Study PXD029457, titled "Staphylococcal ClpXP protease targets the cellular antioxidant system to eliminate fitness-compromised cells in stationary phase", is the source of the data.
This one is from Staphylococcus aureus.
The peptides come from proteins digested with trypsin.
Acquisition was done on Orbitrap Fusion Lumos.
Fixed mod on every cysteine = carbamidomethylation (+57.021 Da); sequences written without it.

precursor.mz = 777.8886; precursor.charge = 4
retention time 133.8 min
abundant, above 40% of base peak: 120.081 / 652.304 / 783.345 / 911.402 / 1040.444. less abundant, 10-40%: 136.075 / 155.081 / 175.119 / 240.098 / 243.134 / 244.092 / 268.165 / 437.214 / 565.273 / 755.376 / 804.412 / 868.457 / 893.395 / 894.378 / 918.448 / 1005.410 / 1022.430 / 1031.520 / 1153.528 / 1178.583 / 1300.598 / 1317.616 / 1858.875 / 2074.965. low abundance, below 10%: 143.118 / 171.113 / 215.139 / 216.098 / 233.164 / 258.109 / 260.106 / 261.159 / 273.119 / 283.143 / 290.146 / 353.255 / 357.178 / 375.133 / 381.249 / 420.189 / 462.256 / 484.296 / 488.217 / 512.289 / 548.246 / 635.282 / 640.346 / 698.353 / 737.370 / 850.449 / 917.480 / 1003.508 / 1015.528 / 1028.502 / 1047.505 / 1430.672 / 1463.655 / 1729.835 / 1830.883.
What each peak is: 462.256 y4; 804.412 y7; 917.480 y8; 1028.502 y18(2+); 171.113 b2; 1317.616 b12; 1430.672 b13; 1729.835 b16; 1858.875 b17; 2074.965 b19-H2O; 143.118 a2; 1830.883 a17; 120.081 imm F
Proposed sequence: AVENVNEIIAPEIIEGEFSVLDQVSIDK, carrying a calcium ion in place of two protons (+37.947 Da) at an undetermined site
Match confidence: uncertain, 40%